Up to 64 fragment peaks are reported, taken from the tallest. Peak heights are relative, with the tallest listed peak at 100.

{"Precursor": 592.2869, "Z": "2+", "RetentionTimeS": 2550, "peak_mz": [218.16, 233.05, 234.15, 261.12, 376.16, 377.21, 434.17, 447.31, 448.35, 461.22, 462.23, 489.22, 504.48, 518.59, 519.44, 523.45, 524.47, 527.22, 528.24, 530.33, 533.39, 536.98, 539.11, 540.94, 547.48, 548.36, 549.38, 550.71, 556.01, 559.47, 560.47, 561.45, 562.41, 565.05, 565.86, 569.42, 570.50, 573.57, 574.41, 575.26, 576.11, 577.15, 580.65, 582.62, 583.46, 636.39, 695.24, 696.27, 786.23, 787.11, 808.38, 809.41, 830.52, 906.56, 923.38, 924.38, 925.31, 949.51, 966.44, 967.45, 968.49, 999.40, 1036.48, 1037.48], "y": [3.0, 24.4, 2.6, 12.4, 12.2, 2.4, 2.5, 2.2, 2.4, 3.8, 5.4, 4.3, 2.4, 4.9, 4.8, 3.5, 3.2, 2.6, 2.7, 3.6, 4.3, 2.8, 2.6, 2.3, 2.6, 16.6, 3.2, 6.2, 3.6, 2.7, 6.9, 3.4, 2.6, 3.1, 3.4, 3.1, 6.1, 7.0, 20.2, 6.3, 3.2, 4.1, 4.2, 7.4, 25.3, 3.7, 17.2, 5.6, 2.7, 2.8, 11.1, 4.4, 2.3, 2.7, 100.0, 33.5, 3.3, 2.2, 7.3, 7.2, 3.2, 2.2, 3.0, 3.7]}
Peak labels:
y2 +AK 218.16
y4 +SE 434.17
y5 +N 548.36
y6 +M(ox) 695.24
y7 +L 808.38
y8 +D 923.38
y9 +I 1036.48
b2 +FI 261.12
b3 +D 376.16
b4 +L 489.22
b5 +M(ox) 636.39
b8 +NSE 966.44
b9 +A 1037.48
y5-H2O 530.33
a2 233.05
a4 461.22
p-H2O^2 583.46
b3 iso1 377.21
y5 iso1 549.38
y6 iso1 696.27
y8 iso1 924.38
Shortlist:
- FIDLM(ox)NSEAK | secure
Modified residues: oxidation on M5; Formula: C51H82N12O18S; Backbone bonds with an ion: 8 of 9; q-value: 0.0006

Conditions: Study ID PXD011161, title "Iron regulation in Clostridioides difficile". The specimen is from Clostridioides difficile 050-P50-2011. The sample: material: cells (cytoplasmic proteome); genotype: wild type; treatment: low iron; dose: 0.2 µM iron; time: exponential growth phase; medium: Clostridium difficile minimal medium (CDMM). Cleaved with trypsin. The mass spectrometer used was LTQ Orbitrap Elite, with CID as the fragmentation method. Low-resolution MS/MS; allow 0.5 m/z on fragment masses.